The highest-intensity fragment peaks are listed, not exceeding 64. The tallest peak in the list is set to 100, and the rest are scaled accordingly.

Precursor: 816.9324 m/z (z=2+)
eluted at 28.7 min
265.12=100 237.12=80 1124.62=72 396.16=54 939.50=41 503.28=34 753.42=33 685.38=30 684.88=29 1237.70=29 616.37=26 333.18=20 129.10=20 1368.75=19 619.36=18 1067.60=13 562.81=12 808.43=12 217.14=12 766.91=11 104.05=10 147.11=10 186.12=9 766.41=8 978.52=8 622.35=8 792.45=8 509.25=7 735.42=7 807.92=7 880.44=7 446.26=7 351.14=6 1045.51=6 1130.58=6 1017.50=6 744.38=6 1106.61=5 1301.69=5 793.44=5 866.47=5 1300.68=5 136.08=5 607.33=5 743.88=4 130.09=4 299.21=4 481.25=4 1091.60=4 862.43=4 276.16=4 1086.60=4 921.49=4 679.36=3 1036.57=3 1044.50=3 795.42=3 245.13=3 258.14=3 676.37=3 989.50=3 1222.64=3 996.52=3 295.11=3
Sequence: TYMIGKWHLGLGEK
Assignment confidence: very strong, 99%
Matched intensity: 91%; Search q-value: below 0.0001; Protein: Sulfatase (Amuc_0121, B2ULS2)
Ion assignments: 104.05 [imm(M)], 129.10 [y1-H2O], 130.09 [y1-NH3], 136.08 [imm(Y)], 147.11 [y1], 186.12 [GK internal], 217.14 [MI-CO internal], 237.12 [a2], 245.13 [MI internal], 258.14 [y2-H2O], 265.12 [b2], 276.16 [y2], 295.11 [YM internal], 299.21 [IGK internal], 333.18 [y3], 396.16 [b3], 446.26 [y4], 481.25 [a4], 503.28 [y5], 509.25 [b4], 562.81 [y10++], 616.37 [y6], 619.36 [y11++], 676.37 [y12-NH3++], 679.36 [b12++], 684.88 [y12++], 685.38 [y12++ isotope], 743.88 [b13++], 744.38 [b13++ isotope], 753.42 [y7], 766.41 [y13++], 766.91 [y13++ isotope], 807.92 [prec-H2O++], 808.43 [prec-H2O++ isotope], 862.43 [b7-H2O], 880.44 [b7], 921.49 [y8-H2O], 939.50 [y8], 989.50 [a8], 1017.50 [b8], 1067.60 [y9], 1106.61 [y10-H2O], 1124.62 [y10], 1130.58 [b9], 1237.70 [y11], 1300.68 [b11], 1301.69 [b11 isotope], 1368.75 [y12]

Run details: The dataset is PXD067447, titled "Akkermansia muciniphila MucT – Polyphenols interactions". The sample was taken from Akkermansia muciniphila ATCC BAA-835. Conditions of this sample: strain: MucT (ATCC BAA-835); material: cells; medium: basal medium; treatment: vehicle control; time: 21 h. Digestion protease: trypsin. Fragmentation: HCD; instrument: Orbitrap Exploris 480.